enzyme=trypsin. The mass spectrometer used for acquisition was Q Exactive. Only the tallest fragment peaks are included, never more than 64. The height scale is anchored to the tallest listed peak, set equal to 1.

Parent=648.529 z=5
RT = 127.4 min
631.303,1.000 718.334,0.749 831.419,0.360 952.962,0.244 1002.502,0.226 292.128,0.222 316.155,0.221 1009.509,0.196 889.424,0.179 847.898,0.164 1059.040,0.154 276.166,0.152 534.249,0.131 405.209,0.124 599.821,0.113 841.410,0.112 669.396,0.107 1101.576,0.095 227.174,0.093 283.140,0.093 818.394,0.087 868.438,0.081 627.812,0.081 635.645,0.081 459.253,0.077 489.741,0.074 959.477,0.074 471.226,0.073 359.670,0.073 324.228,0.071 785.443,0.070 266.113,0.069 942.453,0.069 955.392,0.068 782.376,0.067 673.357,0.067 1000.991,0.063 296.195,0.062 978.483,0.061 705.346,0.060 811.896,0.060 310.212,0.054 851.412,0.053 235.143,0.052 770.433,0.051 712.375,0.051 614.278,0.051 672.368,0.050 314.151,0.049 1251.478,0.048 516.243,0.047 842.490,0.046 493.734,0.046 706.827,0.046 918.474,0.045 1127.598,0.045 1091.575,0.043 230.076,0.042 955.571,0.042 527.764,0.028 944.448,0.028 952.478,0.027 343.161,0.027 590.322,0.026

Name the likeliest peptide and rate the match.
NPAPMHGHVILGSDHMPILVYQISPEETR
ID confidence: 99%

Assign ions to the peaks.
m/z 276.17: y2
m/z 405.21: y3
m/z 534.25: y4
m/z 631.30: y5
m/z 316.16: y5++
m/z 718.33: y6
m/z 359.67: y6++
m/z 831.42: y7
m/z 959.48: y8
m/z 283.14: b3
m/z 471.23: b9++
m/z 527.76: b10++
m/z 782.38: b15++
m/z 847.90: b16++
m/z 952.96: b18++
m/z 635.65: b18+++
m/z 1009.51: b19++
m/z 1059.04: b20++
m/z 516.24: y4-H2O
m/z 614.28: y5-NH3
m/z 942.45: y8-NH3
m/z 266.11: b3-NH3
m/z 944.45: b18-NH3++
m/z 1000.99: b19-NH3++
m/z 227.17: internal IL
m/z 292.13: internal YQ
m/z 324.23: internal PIL

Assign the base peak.
The peak at m/z 631.303 is y5: the last 5 residues (PEETR), charge 1+.

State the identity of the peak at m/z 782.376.
m/z 782.376 represents b15++, namely the first 15 residues (NPAPMHGHVILGSDH), charge 2+.

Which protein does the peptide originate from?
Squalene epoxidase ERG1 (ERG1, P32476), residues 241 to 269.

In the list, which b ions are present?
b3, b9, b10, b15, b16, b18, b19 and b20.